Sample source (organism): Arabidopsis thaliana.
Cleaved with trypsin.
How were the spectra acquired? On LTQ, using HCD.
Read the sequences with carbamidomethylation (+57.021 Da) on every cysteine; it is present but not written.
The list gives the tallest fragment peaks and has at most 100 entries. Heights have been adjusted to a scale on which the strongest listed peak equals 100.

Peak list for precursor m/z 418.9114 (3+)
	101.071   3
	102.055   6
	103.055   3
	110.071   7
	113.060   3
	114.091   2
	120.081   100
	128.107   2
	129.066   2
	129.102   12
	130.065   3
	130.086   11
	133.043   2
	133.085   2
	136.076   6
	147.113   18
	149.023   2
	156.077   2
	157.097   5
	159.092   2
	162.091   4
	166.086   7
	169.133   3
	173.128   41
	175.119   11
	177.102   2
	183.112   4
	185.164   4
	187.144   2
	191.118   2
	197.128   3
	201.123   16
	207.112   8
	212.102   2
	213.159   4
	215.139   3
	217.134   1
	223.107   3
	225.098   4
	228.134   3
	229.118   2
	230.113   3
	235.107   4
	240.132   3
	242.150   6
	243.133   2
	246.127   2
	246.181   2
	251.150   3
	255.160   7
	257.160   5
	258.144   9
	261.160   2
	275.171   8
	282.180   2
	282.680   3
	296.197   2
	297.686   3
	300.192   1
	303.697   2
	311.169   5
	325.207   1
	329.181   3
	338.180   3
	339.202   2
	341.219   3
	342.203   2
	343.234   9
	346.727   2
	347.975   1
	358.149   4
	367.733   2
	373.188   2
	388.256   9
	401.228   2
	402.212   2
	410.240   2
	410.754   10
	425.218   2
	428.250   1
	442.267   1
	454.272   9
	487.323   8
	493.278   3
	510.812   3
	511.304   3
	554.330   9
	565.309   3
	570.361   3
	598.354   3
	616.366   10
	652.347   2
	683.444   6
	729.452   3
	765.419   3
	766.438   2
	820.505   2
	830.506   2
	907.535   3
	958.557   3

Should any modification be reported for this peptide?
No, nothing to report.

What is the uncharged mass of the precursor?
The neutral mass is 1253.712 Da, from (m/z − 1.00728) × 3.

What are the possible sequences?
1. FSLSHLNLPVK | 99%

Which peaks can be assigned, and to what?
110.071 imm H, 120.081 imm F, 129.102 y1-H2O, 130.086 y1-NH3, 147.113 y1, 207.112 a2, 235.107 b2, 246.181 y2, 338.180 int LSH, 341.219 int LNL, 343.234 y3, 410.754 y7++, 454.272 y8++, 510.812 y9++, 554.330 y10++, 570.361 y5, 683.444 y6, 820.505 y7, 907.535 y8

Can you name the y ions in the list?
y1, y2, y3, y5, y6, y7, y8, y9 and y10.

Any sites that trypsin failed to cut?
None were missed.